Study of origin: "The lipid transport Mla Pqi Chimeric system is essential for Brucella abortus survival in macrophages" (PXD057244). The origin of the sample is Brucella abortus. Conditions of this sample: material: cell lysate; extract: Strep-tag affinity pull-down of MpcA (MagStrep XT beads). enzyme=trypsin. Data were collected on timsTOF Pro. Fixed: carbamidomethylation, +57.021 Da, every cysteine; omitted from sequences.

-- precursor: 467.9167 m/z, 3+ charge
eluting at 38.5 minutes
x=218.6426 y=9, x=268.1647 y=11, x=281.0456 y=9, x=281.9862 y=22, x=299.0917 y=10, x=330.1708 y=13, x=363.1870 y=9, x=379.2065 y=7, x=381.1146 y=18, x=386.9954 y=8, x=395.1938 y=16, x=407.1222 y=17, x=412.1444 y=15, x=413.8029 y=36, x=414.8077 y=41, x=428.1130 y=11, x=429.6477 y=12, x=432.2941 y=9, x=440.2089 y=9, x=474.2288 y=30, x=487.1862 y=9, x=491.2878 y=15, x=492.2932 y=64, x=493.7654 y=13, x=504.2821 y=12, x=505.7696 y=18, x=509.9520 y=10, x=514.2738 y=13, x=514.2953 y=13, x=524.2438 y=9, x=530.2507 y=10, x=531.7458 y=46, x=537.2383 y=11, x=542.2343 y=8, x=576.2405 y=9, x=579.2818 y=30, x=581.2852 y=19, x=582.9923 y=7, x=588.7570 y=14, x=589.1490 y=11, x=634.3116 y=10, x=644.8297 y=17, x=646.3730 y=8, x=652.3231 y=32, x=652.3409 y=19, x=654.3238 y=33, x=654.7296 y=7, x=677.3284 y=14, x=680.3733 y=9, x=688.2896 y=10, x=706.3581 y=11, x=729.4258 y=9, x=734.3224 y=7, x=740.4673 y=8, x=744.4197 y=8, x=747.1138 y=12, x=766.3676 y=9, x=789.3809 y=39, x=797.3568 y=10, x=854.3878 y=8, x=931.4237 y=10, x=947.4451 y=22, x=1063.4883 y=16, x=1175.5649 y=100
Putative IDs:
- LLLDTGHCLFGR (confidence 0.99)
Mods: only the fixed ones | Theoretical neutral mass: 1400.7235 Da | Error: +3.4 ppm | From protein: IolE protein (iolE, Q578K0) | Protein's organism: Brucella abortus | Stretches of unproven order: T5-G6, F10-R12
Fragment matches: y10 (1175.5649), y4 (492.2932), y9++ (531.7458), y6 (789.3809), y5 (652.3231), y10-H2O++ (579.2818), y8++ (474.2288), y8 (947.4451), y11++ (644.8297), y6++ (395.1938), y3 (379.2065)